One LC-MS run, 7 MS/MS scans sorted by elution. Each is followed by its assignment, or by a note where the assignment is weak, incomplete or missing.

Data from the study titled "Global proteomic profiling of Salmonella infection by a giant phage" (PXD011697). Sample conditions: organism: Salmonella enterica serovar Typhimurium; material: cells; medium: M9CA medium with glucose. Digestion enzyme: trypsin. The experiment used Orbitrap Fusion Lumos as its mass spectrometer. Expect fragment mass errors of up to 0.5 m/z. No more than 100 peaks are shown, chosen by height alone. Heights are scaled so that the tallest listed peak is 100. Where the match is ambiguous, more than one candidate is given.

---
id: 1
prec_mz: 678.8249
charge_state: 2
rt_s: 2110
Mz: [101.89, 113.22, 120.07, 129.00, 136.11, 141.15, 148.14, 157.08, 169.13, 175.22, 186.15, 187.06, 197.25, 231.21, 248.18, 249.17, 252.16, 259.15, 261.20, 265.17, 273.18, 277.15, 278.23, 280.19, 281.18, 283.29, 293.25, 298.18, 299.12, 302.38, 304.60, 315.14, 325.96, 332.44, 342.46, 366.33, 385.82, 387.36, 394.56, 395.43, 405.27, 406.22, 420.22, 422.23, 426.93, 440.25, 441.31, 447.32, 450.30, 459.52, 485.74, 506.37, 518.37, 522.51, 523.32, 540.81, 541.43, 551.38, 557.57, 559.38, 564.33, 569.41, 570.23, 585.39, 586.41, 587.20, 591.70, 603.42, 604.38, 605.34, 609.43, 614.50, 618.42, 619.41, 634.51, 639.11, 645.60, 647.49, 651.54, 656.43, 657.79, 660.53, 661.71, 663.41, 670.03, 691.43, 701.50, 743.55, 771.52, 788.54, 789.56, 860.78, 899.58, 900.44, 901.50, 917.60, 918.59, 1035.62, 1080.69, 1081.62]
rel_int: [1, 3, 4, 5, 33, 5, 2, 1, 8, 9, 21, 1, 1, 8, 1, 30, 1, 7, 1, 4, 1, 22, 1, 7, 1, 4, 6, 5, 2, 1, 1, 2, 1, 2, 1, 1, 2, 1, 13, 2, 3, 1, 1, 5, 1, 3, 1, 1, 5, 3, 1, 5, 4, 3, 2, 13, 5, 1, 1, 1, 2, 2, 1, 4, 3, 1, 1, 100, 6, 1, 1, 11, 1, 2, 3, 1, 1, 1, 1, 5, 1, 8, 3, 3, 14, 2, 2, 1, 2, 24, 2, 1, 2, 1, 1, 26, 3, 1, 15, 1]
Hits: {"EFYEK[Carbamidomethyl]PTTER": "75%"}
Assigned peaks:
mz,ion
120.07,imm(F)
136.11,imm(Y)
175.22,y1
249.17,a2
259.15,b2-H2O
277.15,b2
405.27,y3
406.22,y3 isotope
422.23,b3-H2O
440.25,b3
441.31,b3 isotope
459.52,y7++
506.37,y4
540.81,y8++
569.41,b4
585.39,y5-H2O
603.42,y5
604.38,y5 isotope
614.50,y9++
670.03,p-H2O++
788.54,y6
789.56,y6 isotope
917.60,y7
918.59,y7 isotope
1080.69,y8
1081.62,y8 isotope

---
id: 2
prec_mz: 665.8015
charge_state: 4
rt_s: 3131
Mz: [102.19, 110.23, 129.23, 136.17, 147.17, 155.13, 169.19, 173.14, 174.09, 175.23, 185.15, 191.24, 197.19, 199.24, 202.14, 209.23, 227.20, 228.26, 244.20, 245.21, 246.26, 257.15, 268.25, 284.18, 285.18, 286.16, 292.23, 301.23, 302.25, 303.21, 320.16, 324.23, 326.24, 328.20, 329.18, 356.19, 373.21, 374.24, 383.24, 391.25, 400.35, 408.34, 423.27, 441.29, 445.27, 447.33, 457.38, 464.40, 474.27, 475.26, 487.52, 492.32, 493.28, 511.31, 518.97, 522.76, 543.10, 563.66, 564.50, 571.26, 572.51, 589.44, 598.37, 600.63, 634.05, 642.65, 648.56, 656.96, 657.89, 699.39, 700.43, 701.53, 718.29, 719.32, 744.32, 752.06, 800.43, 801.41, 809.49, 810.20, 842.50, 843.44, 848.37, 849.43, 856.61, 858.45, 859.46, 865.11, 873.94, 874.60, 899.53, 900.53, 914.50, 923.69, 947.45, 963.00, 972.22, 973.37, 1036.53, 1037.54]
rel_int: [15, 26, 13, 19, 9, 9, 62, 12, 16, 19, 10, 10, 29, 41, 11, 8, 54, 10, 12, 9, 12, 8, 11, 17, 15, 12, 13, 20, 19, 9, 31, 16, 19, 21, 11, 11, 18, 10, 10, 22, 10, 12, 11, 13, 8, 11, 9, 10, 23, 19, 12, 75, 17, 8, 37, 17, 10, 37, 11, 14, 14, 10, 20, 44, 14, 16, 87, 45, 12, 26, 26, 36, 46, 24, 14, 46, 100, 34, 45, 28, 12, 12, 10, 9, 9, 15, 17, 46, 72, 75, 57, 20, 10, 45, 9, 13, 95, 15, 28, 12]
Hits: {"W[Dioxidation]TATPEPVEDTSDYHVTTSQHAR": "90%"}
Assigned peaks:
mz,ion
110.23,imm(H)
136.17,imm(Y)
175.23,y1
246.26,y2
320.16,b2
373.21,b3-H2O
383.24,y3
391.25,b3
492.32,b4
511.31,y4
518.97,y9++
571.26,b5-H2O
598.37,y5
648.56,y17+++
699.39,y6
701.53,y12++
718.29,b6
719.32,b6 isotope
752.06,y13++
800.43,y7
801.41,y7 isotope
809.49,y14++
873.94,y15++
899.53,y8
900.53,y8 isotope
914.50,b8 or y16-H2O++
923.69,y16++
972.22,y17++
1036.53,y9
1037.54,y9 isotope

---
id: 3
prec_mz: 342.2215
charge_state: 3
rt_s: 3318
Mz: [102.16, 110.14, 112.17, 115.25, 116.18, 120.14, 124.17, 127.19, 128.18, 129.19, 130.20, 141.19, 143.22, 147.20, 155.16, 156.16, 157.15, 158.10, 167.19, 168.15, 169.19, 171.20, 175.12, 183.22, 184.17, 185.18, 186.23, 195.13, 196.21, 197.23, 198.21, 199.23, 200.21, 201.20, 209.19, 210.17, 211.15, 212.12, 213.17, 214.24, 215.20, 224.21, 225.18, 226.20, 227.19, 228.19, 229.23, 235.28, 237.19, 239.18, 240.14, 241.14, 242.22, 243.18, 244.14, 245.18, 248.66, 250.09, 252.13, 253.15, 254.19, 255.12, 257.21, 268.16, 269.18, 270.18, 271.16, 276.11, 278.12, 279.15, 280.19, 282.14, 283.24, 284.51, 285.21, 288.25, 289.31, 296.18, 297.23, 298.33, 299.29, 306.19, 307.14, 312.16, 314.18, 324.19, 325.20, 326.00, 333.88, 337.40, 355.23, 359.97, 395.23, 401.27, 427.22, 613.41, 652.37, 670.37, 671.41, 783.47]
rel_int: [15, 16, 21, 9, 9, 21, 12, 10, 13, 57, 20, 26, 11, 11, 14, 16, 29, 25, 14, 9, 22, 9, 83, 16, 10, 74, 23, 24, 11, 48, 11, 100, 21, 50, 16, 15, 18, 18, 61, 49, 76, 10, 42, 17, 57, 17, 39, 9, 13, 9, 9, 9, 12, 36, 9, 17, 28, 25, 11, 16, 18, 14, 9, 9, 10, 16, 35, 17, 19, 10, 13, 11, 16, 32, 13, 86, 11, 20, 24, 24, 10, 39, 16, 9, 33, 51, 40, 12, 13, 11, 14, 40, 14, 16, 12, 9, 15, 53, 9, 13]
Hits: {"KLLGET[Dehydrated]LLR": "55%", "KLLGE[Dehydrated]TLLR": "35%"}
Assigned peaks under the best match:
mz,ion
175.12,y1
201.20,y3++
242.22,b2
271.16,b5++
288.25,y2
355.23,b3
401.27,y3
613.41,y5
670.37,y6
671.41,y6 isotope
783.47,y7

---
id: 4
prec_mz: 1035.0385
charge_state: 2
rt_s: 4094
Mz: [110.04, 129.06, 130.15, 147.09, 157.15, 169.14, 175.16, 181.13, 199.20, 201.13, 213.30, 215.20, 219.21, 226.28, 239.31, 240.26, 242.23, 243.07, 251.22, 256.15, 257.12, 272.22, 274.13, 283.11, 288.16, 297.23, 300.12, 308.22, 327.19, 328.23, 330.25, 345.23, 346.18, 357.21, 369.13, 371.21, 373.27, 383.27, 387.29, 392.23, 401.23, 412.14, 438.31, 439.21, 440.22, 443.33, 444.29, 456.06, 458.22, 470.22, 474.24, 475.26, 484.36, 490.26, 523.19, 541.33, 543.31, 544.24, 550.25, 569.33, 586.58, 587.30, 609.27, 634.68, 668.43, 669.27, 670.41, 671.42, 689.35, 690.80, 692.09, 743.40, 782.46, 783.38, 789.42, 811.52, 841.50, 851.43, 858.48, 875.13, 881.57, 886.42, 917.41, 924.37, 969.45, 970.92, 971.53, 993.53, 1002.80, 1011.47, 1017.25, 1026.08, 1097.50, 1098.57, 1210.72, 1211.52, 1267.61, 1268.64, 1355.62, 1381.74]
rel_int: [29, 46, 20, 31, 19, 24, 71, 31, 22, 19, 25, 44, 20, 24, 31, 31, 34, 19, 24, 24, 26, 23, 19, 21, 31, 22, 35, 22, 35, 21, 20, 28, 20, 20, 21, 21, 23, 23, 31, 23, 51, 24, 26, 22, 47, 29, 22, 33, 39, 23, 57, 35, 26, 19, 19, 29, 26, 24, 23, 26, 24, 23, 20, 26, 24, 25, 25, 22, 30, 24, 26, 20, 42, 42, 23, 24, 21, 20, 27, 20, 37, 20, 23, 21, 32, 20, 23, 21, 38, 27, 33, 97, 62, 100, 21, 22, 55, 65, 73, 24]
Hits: {"ADITGETLGISEVNGHSLVR isolated at M+1": "99%"}
Assigned peaks:
mz,ion
110.04,imm(H)
157.15,y1-H2O
169.14,b2-H2O
175.16,y1
256.15,y2-H2O
257.12,y2-NH3
272.22,a3
274.13,y2
300.12,b3
373.27,a4
383.27,b4-H2O
387.29,y3
401.23,b4
440.22,b5-H2O
458.22,b5
474.24,y4
569.33,b6-H2O
587.30,b6
668.43,y6
782.46,y7
783.38,b8-H2O
858.48,b9
881.57,y8
971.53,b10
993.53,y9-NH3
1097.50,y10
1210.72,y11
1267.61,y12
1268.64,b13-H2O

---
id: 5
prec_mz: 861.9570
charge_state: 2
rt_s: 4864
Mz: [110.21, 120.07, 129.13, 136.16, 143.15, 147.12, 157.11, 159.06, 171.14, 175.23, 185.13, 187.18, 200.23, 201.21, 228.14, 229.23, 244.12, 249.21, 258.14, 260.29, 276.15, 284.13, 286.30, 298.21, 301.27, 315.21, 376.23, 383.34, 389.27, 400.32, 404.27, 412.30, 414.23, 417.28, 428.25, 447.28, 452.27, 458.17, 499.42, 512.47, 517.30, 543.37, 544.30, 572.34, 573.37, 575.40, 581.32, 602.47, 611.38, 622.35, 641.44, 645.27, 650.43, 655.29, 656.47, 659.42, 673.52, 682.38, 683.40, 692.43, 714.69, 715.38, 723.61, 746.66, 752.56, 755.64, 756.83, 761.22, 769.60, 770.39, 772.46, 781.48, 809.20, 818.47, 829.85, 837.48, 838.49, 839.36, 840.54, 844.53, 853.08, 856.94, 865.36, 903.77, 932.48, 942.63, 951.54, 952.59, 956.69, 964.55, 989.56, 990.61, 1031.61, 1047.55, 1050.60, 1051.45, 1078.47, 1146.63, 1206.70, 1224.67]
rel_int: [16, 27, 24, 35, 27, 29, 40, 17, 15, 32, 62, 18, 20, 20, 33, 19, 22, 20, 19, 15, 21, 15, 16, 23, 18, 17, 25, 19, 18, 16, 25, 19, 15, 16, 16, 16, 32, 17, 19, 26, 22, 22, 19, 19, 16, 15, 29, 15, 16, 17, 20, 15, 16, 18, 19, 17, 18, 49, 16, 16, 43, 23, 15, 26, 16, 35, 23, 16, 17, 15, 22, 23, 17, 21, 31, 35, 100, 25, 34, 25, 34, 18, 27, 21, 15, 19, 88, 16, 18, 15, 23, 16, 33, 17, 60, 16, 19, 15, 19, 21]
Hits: {"ALLNSM[Carbamidomethyl]VVGVTEGFTK": "75%"}
Assigned peaks:
mz,ion
120.07,imm(F)
129.13,y1-H2O
147.12,y1
157.11,a2
185.13,b2
298.21,b3
412.30,b4
452.27,y4
499.42,b5
581.32,y5
656.47,y12++
659.42,a6
682.38,y6
683.40,y6 isotope
781.48,y7
838.49,y8
839.36,y8 isotope
853.08,p-H2O++
942.63,b9
1224.67,y11

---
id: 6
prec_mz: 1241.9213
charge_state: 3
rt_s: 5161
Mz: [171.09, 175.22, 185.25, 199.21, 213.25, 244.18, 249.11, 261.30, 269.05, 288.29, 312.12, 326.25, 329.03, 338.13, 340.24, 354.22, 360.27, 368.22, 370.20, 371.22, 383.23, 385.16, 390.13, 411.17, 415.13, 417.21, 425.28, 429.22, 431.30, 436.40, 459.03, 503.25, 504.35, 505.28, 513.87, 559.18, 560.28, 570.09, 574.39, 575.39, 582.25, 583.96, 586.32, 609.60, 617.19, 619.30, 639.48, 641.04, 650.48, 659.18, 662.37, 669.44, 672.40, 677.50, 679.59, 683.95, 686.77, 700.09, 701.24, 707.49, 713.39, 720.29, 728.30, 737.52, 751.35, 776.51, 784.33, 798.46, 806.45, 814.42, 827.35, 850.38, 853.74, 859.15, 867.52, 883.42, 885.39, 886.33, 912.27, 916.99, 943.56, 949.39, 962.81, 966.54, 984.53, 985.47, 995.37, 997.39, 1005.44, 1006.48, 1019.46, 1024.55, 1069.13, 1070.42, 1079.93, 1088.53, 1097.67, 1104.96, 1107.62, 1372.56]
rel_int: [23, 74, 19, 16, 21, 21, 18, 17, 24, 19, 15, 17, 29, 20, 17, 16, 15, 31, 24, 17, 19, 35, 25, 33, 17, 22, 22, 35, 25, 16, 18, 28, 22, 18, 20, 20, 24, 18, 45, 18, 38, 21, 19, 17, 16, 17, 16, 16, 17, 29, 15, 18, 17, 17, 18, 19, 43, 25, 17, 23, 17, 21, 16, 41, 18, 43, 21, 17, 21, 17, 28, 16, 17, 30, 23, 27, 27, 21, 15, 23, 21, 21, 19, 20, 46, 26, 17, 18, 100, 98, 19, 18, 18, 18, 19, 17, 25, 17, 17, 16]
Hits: {"TPADTGGTIAVIFAN[Deamidated]GAIM[Oxidation]DGEETPGNVGGDTTASQIR isolated at M+2": "90%"}
Assigned peaks:
mz,ion
171.09,a2
175.22,y1
199.21,b2
288.29,y2
385.16,b4
503.25,y4
574.39,y5
575.39,y5 isotope
582.25,b7-H2O
686.77,y14++
737.52,y15++
776.51,y7
814.42,b9
867.52,b10-H2O
885.39,b10
966.54,b11-H2O
984.53,b11
985.47,b11 isotope
1005.44,y10
1097.67,b12
1372.56,y14

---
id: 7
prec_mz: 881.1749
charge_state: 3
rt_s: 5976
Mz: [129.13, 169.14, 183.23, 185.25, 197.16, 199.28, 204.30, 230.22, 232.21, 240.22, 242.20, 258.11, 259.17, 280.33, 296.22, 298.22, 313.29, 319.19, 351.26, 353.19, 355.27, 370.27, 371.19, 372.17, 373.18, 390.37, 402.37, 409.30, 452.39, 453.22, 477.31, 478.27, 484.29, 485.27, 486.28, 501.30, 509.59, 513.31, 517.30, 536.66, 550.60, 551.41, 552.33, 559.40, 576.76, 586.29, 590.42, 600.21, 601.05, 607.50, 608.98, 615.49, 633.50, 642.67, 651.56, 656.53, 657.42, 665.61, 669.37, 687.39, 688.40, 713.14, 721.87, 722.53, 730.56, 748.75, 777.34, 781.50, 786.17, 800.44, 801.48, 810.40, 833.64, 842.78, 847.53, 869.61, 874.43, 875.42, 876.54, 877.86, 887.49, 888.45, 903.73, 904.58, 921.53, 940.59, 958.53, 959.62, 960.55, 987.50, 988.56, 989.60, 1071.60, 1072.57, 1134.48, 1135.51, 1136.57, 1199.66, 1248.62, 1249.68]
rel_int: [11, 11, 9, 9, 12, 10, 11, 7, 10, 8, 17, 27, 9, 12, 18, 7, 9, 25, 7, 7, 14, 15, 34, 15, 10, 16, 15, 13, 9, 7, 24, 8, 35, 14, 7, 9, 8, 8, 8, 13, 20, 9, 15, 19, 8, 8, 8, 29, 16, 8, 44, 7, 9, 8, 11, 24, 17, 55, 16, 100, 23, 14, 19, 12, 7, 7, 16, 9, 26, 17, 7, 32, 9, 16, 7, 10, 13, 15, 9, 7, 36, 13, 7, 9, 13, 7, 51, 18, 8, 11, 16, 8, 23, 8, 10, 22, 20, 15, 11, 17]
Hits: {"QKLPAHM[Oxidation]VPVVLLQLASLPLSAN[Deamidated]GK": "95%"}
Assigned peaks:
mz,ion
129.13,y1-H2O or b2++
319.19,y3
353.19,b3-NH3
370.27,b3
477.31,y5
478.27,y5 isotope
559.40,b10++
590.42,y6
608.98,b11++
665.61,b12++
669.37,y7-H2O
687.39,y7
688.40,y7 isotope
721.87,b13++
786.17,b14++
800.44,y8
801.48,y8 isotope
833.64,b15-H2O++
842.78,b15++
875.42,p-H2O+++
887.49,y9
888.45,y9 isotope
921.53,b8 or b17++
940.59,y10-H2O
958.53,y10
959.62,y10 isotope
1071.60,y11
1072.57,y11 isotope
1199.66,y12